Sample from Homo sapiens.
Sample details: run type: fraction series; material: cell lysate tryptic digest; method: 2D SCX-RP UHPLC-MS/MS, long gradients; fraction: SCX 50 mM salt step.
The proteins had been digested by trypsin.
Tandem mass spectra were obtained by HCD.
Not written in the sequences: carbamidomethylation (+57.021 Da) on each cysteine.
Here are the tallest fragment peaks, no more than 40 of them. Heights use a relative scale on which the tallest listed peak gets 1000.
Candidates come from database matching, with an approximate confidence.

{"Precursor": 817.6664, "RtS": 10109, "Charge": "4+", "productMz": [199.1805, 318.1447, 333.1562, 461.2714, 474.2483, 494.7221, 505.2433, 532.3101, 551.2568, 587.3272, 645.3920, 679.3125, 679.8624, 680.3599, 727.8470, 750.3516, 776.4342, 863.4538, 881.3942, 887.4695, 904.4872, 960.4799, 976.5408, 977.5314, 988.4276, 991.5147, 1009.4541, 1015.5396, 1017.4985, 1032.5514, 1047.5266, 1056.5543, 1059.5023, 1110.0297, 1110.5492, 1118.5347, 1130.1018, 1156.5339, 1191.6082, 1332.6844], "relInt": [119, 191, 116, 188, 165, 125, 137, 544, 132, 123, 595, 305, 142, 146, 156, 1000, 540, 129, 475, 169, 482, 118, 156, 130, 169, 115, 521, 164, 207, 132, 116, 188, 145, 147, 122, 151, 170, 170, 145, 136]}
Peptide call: [+43.0058]-QLHEQAMQFGQLLTHLDTTQQMIANSLK
Match confidence: high
Modifications: carbamylation on the N-terminus
Formula: C140H227N41O45S2
Mass error: +5.8 ppm
Share of listed intensity explained: 71%
Cleavages seen: 14 of 27
Protein's organism: Homo sapiens
Precursor neutral mass: 3266.636 Da
Order taken from the database: Q1-E4, G10-L12, L13-D17, N25-K28
Peak identities:
333.1562: internal QFG
461.2714: y4
532.3101: y5
551.2568: b4
645.3920: y6
679.3125: b5
727.8470: b12²⁺
750.3516: b6
776.4342: y7
881.3942: b7
887.4695: y8-NH3
904.4872: y8
1009.4541: b8
1017.4985: b17²⁺
1032.5514: y9
1056.5543: y19²⁺
1059.5023: b18-NH3²⁺
1110.0297: b19-NH3²⁺
1118.5347: b19²⁺
1130.1018: y20²⁺
1156.5339: b9